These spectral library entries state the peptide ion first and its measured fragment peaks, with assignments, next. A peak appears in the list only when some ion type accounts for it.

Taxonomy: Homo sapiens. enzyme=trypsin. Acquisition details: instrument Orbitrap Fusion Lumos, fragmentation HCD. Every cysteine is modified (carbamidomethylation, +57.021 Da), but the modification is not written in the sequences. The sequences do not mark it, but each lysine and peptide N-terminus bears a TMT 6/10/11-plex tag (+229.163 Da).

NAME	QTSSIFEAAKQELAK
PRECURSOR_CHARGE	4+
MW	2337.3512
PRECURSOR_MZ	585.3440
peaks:
120.0808		755 = immonium F
201.1236		51 = internal SI
230.1705		628 = tag ion
249.1233		97 = internal FE-CO
277.1184		222 = internal FE
358.2288		82 = b1
376.2763		426 = y1
429.3023		82 = y2-H2O
447.3134		521 = y2
459.2775		62 = b2
486.3222		75 = internal KQ
500.3403		145 = internal AAK
546.3079		107 = b3
560.3972		433 = y3
579.3627		89 = y6-NH3^2+
587.8830		333 = y6^2+
614.8873		47 = y7-NH3^2+
615.3328		350 = b4-H2O
623.4000		380 = y7^2+
627.3636		47 = y13^3+
628.3953		81 = internal AAKQ
633.3403		762 = b4
650.4025		48 = y8-NH3^2+
658.9192		574 = y8^2+
689.4387		208 = y4
714.4290		106 = y9-H2O^2+
718.4285		159 = a5
723.4344		509 = y9^2+
728.4168		176 = b5-H2O
746.4239		999 = b5
761.4353		187 = b10^2+
796.9730		399 = y10^2+
800.4684		91 = y5-NH3
817.4956		183 = y5
825.4639		56 = b11^2+
889.9886		54 = b12^2+
893.4907		245 = b6
1022.5249		104 = b7
Assignment confidence: near certain, 99%

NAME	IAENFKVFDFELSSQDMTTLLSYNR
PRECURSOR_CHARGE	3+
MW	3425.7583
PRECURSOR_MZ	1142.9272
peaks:
120.0806		465 = immonium F
136.0756		229 = immonium Y
175.1188		347 = y1
230.1699		813 = tag ion
315.2601		135 = a1
343.2558		172 = b1
414.2907		179 = b2
447.2279		195 = internal MTTL
539.2552		196 = y4
543.3348		152 = b3
581.3555		310 = b6^2+
630.8893		283 = b7^2+
704.4280		137 = b8^2+
761.9384		999 = b9^2+
866.4765		177 = y7
899.9951		538 = b11^2+
956.5399		240 = b12^2+
967.5199		150 = y8
1098.5599		397 = y9
1136.9377		135 = precursor-H2O^3+
1137.2595		361 = precursor-NH3^3+
1165.1056		251 = b16^2+
1376.6919		193 = y21-H2O^2+
1515.7135		187 = y13
Assignment confidence: near certain, 99%

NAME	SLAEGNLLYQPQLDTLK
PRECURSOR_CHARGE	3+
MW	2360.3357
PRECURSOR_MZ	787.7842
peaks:
136.0753		564 = immonium Y
198.1229		76 = internal QP-CO
226.1183		231 = internal QP
230.1696		639 = tag ion
376.2755		413 = y1
430.2867		107 = b2
473.3283		165 = a3
489.3560		175 = y2
501.3227		160 = b3
590.4070		356 = y3
687.3941		201 = b5
705.4321		193 = y4
801.4290		999 = b6
818.5165		278 = y5
914.5110		683 = b7
929.5454		70 = y6-NH3
1027.5970		447 = b8
1043.6266		711 = y7
1190.6570		114 = b9
Assignment confidence: near certain, 99%

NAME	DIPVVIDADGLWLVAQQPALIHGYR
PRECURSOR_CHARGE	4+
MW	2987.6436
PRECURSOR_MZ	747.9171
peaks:
110.0707		29 = immonium H
136.0754		30 = immonium Y
159.0766		39 = internal DA-CO
159.0908		310 = immonium W
171.1126		32 = internal GL
175.1180		61 = y1
185.1640		80 = internal VI-CO
187.0704		52 = internal DA
200.1022		59 = internal AQ
213.1592		68 = internal VI
229.1175		107 = internal ID
230.1692		99 = tag ion
244.0922		27 = internal ADG
257.1239		61 = internal QQ
272.1750		171 = internal LW-CO
286.1402		42 = internal DGL
299.1698		36 = internal VAQ
300.1694		150 = internal LW
302.0980		32 = internal DAD
328.1865		85 = internal VID
345.1964		169 = b1
359.1197		86 = internal DADG
395.2029		112 = y3
415.1813		48 = internal IDAD
430.2850		84 = a2
458.2810		496 = b2
463.7645		63 = y8^2+
470.2731		40 = internal GLWL
515.2412		56 = y4-NH3
519.2842		58 = y9-NH3^2+
532.2612		204 = y4
555.3347		108 = b3
626.4086		118 = a4
627.3333		35 = y11^2+
645.3458		100 = y5
654.4029		999 = b4
676.8726		30 = y12^2+
725.4769		90 = a5
741.4099		27 = y6-NH3
753.4705		841 = b5
758.4308		60 = y6
829.4729		62 = y7
909.4976		54 = y8-NH3
926.5216		911 = y8
981.5842		89 = b7
1037.5582		64 = y9-NH3
1054.5820		214 = y9
1165.6100		57 = y10-NH3
1167.6481		42 = b9
1182.6375		120 = y10
1224.6653		86 = b10
1225.6715		90 = b10 13C
1236.6499		33 = y11-NH3
1253.6754		300 = y11
1337.7583		59 = b11
1352.7446		116 = y12
1353.7509		140 = y12 13C
1465.8301		39 = y13
1466.8286		53 = y13 13C
Assignment confidence: near certain, 99%